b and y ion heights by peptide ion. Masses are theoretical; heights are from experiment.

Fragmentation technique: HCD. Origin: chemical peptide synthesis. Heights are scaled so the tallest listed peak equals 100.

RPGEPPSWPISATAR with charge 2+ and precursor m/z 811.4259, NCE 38
175.12 (71) [y1], 246.16 (4) [y2], 254.16 (3) [b2],
311.18 (3) [b3], 440.23 (85) [b4], 454.22 (5) [b8++],
502.75 (14) [b9++], 505.27 (5) [y5], 537.28 (4) [b5],
559.29 (2) [b10++], 591.82 (25) [y11++], 715.41 (30) [y7],
721.36 (19) [b7], 901.49 (9) [y8], 907.44 (54) [b8],
988.52 (10) [y9], 1085.57 (16) [y10], 1117.58 (4) [b10],
1182.63 (100) [y11], 1275.65 (4) [b12], 1311.67 (3) [y12],
1368.69 (5) [y13], 1376.70 (4) [b13], 1465.74 (17) [y14]

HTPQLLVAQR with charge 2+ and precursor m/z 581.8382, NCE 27
175.12 (2) [y1], 239.11 (62) [b2], 374.21 (2) [y3],
462.78 (8) [y8++], 473.28 (2) [y4], 513.31 (6) [y9++],
586.37 (3) [y5], 699.45 (3) [y6], 827.51 (2) [y7],
924.56 (100) [y8], 1025.61 (7) [y9]

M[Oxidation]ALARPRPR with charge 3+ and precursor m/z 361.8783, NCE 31
175.12 (17) [y1], 263.17 (41) [y4++], 272.17 (25) [y2],
341.22 (58) [y5++], 376.74 (27) [y6++], 433.28 (100) [y7++],
468.80 (58) [y8++]

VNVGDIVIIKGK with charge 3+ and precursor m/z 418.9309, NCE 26
147.11 (2) [y1], 204.13 (18) [y2], 214.12 (80) [b2],
223.16 (1) [y4++], 279.70 (9) [y5++], 313.19 (7) [b3],
329.24 (7) [y6++], 332.23 (35) [y3], 385.78 (10) [y7++],
443.29 (8) [y8++], 445.31 (52) [y4], 471.80 (43) [y9++],
485.24 (9) [b5], 521.34 (37) [y10++], 526.33 (5) [b10++],
558.40 (100) [y5], 578.36 (20) [y11++], 598.32 (13) [b6],
657.47 (65) [y6], 697.39 (2) [b7], 770.55 (12) [y7],
885.58 (8) [y8], 942.60 (43) [y9], 1051.65 (2) [b10]

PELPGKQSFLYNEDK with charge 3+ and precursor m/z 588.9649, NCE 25
147.11 (6) [y1], 227.10 (76) [b2], 262.14 (12) [y2],
311.68 (1) [b6++], 340.19 (47) [b3], 375.71 (4) [b7++],
391.18 (3) [y3], 419.23 (5) [b8++], 437.24 (1) [b4],
492.76 (3) [b9++], 494.26 (3) [b5], 505.23 (8) [y4],
549.30 (2) [b10++], 572.27 (3) [y9++], 622.36 (6) [b6],
636.32 (3) [y10++], 664.83 (5) [y11++], 668.29 (21) [y5],
713.35 (100) [y12++], 752.38 (3) [b13++], 769.90 (47) [y13++],
781.37 (14) [y6], 809.89 (2) [b14++], 834.42 (13) [y14++],
928.44 (7) [y7], 984.51 (2) [b9], 1015.47 (12) [y8],
1143.53 (3) [y9]

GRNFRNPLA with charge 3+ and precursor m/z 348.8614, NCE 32
316.17 (9) [b5++], 359.21 (6) [y6++], 373.20 (100) [b6++],
421.72 (8) [b7++]

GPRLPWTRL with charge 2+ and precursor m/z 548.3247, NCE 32
311.18 (14) [b3], 482.78 (29) [b8++], 672.38 (100) [y5],
707.40 (29) [b6], 785.47 (43) [y6], 808.45 (14) [b7]